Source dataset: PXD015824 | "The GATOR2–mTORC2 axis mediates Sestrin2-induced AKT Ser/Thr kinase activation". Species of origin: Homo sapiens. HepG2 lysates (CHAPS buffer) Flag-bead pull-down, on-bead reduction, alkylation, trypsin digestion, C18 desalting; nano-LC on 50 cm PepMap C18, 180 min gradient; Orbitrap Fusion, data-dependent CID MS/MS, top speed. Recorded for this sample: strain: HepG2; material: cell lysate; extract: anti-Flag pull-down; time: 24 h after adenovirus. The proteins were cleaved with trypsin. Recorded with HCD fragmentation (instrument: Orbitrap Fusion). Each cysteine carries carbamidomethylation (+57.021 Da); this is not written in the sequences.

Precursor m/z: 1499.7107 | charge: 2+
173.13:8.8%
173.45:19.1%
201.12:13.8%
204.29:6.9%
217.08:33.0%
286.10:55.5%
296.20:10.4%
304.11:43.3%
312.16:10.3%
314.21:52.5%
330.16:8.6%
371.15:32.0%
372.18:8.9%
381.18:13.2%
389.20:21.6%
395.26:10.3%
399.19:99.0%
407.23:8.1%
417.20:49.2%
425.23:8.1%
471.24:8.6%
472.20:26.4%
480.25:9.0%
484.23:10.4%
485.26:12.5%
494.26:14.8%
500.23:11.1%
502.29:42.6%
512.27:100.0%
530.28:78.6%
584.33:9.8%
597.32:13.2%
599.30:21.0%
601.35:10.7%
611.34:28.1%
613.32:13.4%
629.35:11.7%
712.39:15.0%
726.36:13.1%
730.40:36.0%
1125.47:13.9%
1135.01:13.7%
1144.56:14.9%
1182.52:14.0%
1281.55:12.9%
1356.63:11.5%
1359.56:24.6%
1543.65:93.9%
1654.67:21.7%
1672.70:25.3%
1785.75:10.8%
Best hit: SESLLVTPSADILEPSPHPDMLCFVED
Conf.: fairly confident, 90%
Runners-up: none
Elemental formula: C131H204N30O46S2 | Bond coverage: 10 of 26 | Source protein: Sestrin-2 (SESN2, P58004) | Location: 292-318 | Species: Homo sapiens | Precursor neutral mass: 2997.407 Da | Specificity: one end was not made by the enzyme | Order taken from the database: S1-E2, P8-L13, P15-S16, P17-H18, P19-D27
Assignments: 173.13 (internal SL-CO), 201.12 (internal SL), 217.08 (b2), 286.10 (b3-H2O), 304.11 (b3), 312.16 (internal ESL-H2O), 314.21 (internal SLL), 330.16 (internal ESL), 371.15 (internal PSAD), 389.20 (a4), 399.19 (b4-H2O), 417.20 (b4), 471.24 (internal DILE), 502.29 (a5), 512.27 (b5-H2O), 530.28 (b5), 597.32 (internal PSADIL), 611.34 (b6-H2O), 629.35 (b6), 712.39 (b7-H2O), 730.40 (b7), 1125.47 (y9), 1135.01 (y20^2), 1359.56 (y11), 1543.65 (y13), 1654.67 (y14-H2O), 1672.70 (y14)